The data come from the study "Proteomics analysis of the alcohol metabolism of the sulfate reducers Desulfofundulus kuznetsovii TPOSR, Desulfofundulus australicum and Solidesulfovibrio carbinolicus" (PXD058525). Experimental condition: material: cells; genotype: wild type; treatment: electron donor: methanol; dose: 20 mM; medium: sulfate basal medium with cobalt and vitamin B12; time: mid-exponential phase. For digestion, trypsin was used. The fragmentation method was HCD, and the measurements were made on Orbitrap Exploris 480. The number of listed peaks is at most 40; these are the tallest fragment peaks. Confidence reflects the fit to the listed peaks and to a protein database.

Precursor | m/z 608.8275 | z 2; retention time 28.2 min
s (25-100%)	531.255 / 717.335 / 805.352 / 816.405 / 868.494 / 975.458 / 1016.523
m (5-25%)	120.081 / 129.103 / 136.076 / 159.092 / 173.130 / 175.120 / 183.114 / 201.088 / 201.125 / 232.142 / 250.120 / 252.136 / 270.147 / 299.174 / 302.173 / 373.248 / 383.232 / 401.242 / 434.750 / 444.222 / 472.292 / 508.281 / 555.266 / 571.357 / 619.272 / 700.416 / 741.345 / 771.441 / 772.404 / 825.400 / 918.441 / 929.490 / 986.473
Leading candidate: VTSLVWSPDGR [0.90]
Mods: none | Theoretical neutral mass: 1215.6248 Da | Precursor error: +12.9 ppm | Protein match: WD40 repeat domain-containing protein (C3Y92_08120, A0A4P6HKN5) | Measured neutral mass: 1215.640 Da | Residues whose order the peaks leave open: V1-T2, P8-D9
Ion assignments:
175.12: y1
232.14: y2
444.22: y4
531.26: y5
717.34: y6
816.41: y7
929.49: y8
1016.52: y9
201.13: b2
401.24: b4
183.11: b2-H2O
270.15: b3-H2O
383.23: b4-H2O
173.13: a2
373.25: a4
302.17: internal TSL
159.09: imm. W